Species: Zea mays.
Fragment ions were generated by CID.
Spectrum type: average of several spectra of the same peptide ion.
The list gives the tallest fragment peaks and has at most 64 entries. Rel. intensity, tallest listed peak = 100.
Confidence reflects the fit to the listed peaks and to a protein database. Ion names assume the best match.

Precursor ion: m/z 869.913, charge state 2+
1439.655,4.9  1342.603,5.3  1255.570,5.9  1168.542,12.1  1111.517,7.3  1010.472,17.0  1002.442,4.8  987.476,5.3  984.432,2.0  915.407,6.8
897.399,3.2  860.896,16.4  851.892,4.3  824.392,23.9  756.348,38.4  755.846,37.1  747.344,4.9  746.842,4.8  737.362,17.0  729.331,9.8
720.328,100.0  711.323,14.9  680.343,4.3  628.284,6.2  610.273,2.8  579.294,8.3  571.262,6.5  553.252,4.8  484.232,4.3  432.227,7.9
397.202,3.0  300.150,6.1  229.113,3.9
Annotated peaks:
m/z 432.227: y3
m/z 579.294: y4
m/z 680.343: y5
m/z 737.362: y6
m/z 824.392: y7
m/z 1010.472: y8
m/z 1111.517: y9
m/z 1168.542: y10
m/z 1255.570: y11
m/z 1342.603: y12
m/z 1439.655: y13
m/z 720.328: y13^2+
m/z 755.846: y14^2+
m/z 229.113: b2
m/z 300.150: b3
m/z 397.202: b4
m/z 484.232: b5
m/z 571.262: b6
m/z 628.284: b7
m/z 729.331: b8
m/z 915.407: b9
m/z 1002.442: b10
m/z 746.842: y14-H2O^2+
m/z 747.344: y14-NH3^2+
m/z 553.252: b6-H2O
m/z 610.273: b7-H2O
m/z 711.323: b8-H2O
m/z 897.399: b9-H2O
m/z 984.432: b10-H2O
m/z 860.896: parent-H2O^2+
m/z 756.348: y14^2+ M+1
Peptide: LDAPSSGTWSGTFWAR
Confidence in the match: 99%
PTMs: none
Chemical formula: C79H111N21O24
Theoretical neutral mass: 1737.8111 Da
Matched intensity: 98%
Bonds covered: 12 of 15
Order not fixed by the main ion series: L1-D2, W14-R16